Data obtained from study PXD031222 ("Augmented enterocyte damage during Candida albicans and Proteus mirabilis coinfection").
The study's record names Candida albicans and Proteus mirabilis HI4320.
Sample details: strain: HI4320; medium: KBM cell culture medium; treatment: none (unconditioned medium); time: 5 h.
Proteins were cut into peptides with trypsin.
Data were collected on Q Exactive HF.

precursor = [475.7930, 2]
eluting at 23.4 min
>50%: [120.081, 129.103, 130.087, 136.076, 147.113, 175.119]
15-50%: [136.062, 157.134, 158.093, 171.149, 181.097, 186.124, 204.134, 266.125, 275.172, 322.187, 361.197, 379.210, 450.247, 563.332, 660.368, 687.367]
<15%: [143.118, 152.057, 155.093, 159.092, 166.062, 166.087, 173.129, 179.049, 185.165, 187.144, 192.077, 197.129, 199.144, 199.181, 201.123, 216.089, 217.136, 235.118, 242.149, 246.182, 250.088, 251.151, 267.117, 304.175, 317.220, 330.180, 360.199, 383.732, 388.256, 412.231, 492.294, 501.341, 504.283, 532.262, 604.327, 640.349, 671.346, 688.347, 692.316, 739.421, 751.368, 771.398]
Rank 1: AIHQILAGK (prob. 0.99)
Monoisotopic mass: 949.5709 Da | Share of listed intensity explained: 35% | Cleavages seen: 7 of 8 | Source protein: Phospho-2-dehydro-3-deoxyheptonate aldolase (aroG, B4ESS9) | Location: 42-50 | Organism: Proteus mirabilis | Stretches of unproven order: A1-I2
Annotation: 129.103 is y1-H2O; 147.113 is y1; 130.087 is y1-NH3; 204.134 is y2; 275.172 is y3; 157.134 is a2; 379.210 is int. IHQ; 322.187 is b3; 450.247 is b4; 186.124 is y2-H2O; 563.332 is b5; 304.175 is b3-H2O; 388.256 is y4; 501.341 is y5; 492.294 is int. IHQI; 383.732 is y7++; 242.149 is int. LAG